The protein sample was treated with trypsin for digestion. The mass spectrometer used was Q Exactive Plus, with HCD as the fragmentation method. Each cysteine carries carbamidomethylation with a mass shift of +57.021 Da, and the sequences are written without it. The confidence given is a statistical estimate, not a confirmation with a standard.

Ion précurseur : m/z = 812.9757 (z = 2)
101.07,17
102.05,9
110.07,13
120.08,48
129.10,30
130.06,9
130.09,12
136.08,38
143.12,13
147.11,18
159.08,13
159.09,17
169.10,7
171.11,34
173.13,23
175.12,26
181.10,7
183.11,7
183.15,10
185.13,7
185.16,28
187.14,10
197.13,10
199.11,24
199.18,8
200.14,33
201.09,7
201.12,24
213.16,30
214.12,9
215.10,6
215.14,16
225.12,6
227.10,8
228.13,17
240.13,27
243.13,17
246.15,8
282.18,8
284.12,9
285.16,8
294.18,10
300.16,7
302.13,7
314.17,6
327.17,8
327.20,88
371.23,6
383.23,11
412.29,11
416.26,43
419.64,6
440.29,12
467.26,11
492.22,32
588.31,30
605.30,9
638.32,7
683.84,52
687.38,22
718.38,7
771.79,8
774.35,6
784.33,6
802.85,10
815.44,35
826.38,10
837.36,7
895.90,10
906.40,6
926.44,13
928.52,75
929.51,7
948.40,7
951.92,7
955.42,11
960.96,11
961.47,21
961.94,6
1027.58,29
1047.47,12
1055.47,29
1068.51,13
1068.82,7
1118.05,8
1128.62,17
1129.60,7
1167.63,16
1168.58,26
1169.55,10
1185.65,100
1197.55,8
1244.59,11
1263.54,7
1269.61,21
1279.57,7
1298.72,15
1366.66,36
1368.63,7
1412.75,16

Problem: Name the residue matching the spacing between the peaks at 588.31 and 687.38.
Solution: Measured gap 99.07 versus residue mass 99.07: a match to valine (V).

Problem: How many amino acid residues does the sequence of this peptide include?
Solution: Peptide length = 16 residues.

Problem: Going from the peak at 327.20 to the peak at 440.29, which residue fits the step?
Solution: The match is leucine or isoleucine (L/I): gap 113.09, residue mass 113.08.

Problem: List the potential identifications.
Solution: IVNIGTVLQVGDGIAR
Confidence: 99%

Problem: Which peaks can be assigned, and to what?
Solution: Q immonium 101.07, y1 175.12, a2 185.16, b2 213.16, y2 246.15, internal NIG 285.16, b3 327.20, internal IGTV 371.23, a4 412.29, y4 416.26, b4 440.29, y6 588.31, y7 687.38, y8 815.44, y9 928.52, y10 1027.58, y12 1185.65